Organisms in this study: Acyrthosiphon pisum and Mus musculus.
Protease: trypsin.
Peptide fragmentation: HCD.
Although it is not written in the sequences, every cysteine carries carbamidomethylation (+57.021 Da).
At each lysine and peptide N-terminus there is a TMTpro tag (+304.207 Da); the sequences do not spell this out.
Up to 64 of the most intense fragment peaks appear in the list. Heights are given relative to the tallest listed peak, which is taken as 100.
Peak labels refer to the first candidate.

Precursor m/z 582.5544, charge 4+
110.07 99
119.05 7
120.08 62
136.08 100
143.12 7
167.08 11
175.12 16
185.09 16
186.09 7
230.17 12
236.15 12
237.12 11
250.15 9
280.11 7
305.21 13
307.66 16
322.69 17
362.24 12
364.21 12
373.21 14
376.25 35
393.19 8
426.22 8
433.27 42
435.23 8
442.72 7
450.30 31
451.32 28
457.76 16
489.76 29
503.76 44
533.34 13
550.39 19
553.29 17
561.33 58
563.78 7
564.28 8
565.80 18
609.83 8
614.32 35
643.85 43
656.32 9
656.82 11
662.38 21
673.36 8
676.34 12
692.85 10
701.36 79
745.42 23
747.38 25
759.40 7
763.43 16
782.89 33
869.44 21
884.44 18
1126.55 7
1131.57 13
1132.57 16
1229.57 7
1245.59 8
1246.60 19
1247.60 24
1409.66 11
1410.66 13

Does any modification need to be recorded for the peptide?
Yes. To be listed: deamidation on N7.

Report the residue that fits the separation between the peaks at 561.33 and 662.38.
The observed gap, 101.05, agrees with the residue mass of threonine (T), 101.05.

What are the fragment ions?
| m/z | ion |
|---|---|
| 451.32 | y1 |
| 457.76 | y4(2+) |
| 565.80 | y6(2+) |
| 643.85 | y8(2+) |
| 701.36 | y9(2+) |
| 782.89 | y10(2+) |
| 376.25 | b1 |
| 433.27 | b2 |
| 561.33 | b3 |
| 662.38 | b4 |
| 763.43 | b5 |
| 692.85 | y9-NH3(2+) |
| 745.42 | b5-H2O |
| 533.34 | a3 |
| 186.09 | int(GQ) |
| 120.08 | Imm-F |
| 136.08 | Imm-Y |
| 305.21 | intact tag |

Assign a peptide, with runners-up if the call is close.
AGQTTYN(+0.98)GVTDCFRK [firm]

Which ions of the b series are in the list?
b1, b2, b3, b4 and b5.